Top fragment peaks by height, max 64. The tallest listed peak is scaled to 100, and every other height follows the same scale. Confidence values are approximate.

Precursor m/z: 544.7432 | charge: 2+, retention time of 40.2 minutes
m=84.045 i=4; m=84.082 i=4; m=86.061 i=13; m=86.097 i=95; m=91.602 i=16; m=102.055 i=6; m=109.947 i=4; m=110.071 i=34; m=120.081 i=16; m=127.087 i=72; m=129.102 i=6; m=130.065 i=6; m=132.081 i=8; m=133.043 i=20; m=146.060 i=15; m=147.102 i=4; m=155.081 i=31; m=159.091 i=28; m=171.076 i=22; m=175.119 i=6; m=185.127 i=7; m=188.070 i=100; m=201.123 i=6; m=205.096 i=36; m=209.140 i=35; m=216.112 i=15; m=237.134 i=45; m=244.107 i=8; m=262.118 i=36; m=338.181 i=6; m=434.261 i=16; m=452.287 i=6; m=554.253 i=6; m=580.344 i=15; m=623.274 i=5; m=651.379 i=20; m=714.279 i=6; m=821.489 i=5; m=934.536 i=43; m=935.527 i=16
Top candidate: HVTSEC(+57.02)LGW
ID confidence: almost certain, 99%
Elemental formula: C47H69N13O15S; Calculated monoisotopic mass: 1087.4757 Da; Error: -3.5 ppm; Matched intensity: 43%; Measured neutral mass: 1087.472 Da; Termini: one end was not made by the enzyme; Residues the ladder does not order: H1-V2, S4-E5
Peak identities:
m=84.045 i=4 immonium E-H2O; m=84.082 i=4 ?; m=86.061 i=13 ?; m=86.097 i=95 immonium L/I; m=91.602 i=16 ?; m=102.055 i=6 immonium E; m=109.947 i=4 ?; m=110.071 i=34 immonium H; m=120.081 i=16 ?; m=127.087 i=72 ?; m=129.102 i=6 ?; m=130.065 i=6 ?; m=132.081 i=8 ?; m=133.043 i=20 immonium C(cam); m=146.060 i=15 ?; m=147.102 i=4 ?; m=155.081 i=31 ?; m=159.091 i=28 immonium W; m=171.076 i=22 ?; m=175.119 i=6 ?; m=185.127 i=7 ?; m=188.070 i=100 ?; m=201.123 i=6 ?; m=205.096 i=36 y1; m=209.140 i=35 a2; m=216.112 i=15 ?; m=237.134 i=45 b2; m=244.107 i=8 y2-H2O; m=262.118 i=36 y2; m=338.181 i=6 b3; m=434.261 i=16 ?; m=452.287 i=6 ?; m=554.253 i=6 b5; m=580.344 i=15 ?; m=623.274 i=5 ?; m=651.379 i=20 ?; m=714.279 i=6 b6; m=821.489 i=5 ?; m=934.536 i=43 ?; m=935.527 i=16 ?

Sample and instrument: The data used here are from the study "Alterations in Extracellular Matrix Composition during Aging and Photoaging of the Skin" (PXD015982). Biological source: Homo sapiens. The sample: material: skin, inner arm (sun-protected). Digestion protease: trypsin. Spectra were acquired on LTQ Orbitrap Velos.